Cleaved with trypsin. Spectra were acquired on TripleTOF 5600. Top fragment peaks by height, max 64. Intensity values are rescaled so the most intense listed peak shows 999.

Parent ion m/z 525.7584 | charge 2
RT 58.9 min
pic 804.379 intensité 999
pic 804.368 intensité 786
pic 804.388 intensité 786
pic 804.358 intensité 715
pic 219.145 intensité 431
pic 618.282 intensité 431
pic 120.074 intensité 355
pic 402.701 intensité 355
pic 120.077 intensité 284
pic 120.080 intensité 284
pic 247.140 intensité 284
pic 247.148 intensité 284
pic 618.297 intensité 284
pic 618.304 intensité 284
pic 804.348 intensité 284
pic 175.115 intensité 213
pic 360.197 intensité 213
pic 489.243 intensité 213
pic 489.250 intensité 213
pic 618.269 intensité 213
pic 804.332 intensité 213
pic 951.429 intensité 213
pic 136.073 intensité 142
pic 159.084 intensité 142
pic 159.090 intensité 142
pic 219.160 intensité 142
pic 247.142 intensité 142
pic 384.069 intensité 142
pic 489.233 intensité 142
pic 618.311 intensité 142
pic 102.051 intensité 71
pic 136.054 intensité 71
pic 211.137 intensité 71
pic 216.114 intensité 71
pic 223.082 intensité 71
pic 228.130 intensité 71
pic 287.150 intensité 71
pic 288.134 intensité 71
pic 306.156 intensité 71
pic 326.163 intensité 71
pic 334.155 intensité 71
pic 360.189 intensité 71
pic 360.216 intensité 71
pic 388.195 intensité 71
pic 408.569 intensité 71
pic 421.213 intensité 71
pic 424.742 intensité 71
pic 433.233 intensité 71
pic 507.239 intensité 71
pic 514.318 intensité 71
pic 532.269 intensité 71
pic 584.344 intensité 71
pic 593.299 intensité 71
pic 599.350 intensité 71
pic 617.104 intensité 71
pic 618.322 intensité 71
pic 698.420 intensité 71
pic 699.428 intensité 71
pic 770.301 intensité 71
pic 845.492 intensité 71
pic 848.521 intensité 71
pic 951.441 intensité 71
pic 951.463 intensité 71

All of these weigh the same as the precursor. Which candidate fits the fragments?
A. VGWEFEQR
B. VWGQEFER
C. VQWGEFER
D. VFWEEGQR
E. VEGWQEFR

It's D: VFWEEGQR. How many b and y ions match? 1 for A, 1 for B, 2 for C, 6 for D and 1 for E.

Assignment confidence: 99%
Annotated peaks: y3 at 360.20 | y4 at 489.24 | y5 at 618.28 | y6 at 804.37 | y7 at 951.43 | b2 at 247.14 | immonium F at 120.08 | immonium W at 159.09